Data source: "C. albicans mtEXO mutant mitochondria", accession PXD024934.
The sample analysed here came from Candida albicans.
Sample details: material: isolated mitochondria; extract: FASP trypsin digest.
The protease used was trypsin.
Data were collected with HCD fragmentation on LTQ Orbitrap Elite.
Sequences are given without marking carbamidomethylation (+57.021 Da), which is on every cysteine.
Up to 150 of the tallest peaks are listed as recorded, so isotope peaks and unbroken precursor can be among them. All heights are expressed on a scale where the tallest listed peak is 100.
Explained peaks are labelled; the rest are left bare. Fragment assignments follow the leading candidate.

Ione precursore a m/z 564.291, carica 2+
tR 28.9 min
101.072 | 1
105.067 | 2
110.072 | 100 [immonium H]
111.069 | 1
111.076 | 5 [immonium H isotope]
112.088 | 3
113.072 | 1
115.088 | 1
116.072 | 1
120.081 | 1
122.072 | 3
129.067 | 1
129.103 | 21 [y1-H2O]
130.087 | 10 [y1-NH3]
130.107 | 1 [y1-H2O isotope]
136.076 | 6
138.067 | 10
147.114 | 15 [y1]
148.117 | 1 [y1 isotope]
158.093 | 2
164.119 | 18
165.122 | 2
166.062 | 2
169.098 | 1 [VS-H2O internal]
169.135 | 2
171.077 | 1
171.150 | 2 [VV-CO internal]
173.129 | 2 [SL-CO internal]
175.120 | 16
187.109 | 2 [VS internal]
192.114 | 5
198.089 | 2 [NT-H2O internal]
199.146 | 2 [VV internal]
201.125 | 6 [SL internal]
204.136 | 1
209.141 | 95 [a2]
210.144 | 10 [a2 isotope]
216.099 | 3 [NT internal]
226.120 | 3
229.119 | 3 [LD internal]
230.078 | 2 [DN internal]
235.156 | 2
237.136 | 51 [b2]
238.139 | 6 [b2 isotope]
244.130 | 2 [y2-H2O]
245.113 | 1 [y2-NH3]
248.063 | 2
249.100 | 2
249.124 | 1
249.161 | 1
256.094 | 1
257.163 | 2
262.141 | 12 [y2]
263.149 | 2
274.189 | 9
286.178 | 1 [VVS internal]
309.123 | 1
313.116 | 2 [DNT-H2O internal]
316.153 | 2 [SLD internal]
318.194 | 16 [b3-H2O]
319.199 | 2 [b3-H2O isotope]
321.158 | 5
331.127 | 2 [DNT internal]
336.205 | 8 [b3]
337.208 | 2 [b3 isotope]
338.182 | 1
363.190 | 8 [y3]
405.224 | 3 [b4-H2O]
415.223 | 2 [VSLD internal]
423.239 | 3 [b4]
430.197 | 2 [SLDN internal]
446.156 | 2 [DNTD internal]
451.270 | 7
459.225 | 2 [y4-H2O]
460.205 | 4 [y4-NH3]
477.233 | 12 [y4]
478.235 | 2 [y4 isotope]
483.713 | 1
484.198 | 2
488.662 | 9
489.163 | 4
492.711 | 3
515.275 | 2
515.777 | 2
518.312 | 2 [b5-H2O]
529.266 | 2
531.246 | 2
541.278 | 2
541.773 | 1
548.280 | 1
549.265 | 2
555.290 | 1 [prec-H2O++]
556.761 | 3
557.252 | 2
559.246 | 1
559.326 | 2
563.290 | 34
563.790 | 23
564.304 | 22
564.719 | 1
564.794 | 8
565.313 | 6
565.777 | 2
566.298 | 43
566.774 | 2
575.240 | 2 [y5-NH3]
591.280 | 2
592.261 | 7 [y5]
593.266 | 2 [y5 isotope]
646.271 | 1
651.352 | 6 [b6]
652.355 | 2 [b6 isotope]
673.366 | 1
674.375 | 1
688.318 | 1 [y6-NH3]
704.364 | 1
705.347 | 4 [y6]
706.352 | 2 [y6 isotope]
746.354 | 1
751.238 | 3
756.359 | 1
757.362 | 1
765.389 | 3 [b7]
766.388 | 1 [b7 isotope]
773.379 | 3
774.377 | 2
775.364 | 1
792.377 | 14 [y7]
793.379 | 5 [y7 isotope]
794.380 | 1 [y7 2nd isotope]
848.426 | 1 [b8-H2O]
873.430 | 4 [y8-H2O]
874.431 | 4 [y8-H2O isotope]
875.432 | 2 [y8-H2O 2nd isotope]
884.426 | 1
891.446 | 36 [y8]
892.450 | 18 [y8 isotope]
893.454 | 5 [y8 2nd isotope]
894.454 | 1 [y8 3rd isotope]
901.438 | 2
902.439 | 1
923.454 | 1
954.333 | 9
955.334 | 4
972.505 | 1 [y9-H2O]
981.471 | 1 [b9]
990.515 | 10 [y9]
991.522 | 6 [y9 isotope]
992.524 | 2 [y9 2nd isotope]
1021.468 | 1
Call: HVVSLDNTDK
Certainty: confident
Chemical formula: C47H78N14O18; Calculated monoisotopic mass: 1126.5619 Da; Bonds covered: 9 of 9; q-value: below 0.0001; Neutral mass: 1126.567 Da; Stretches of unproven order: none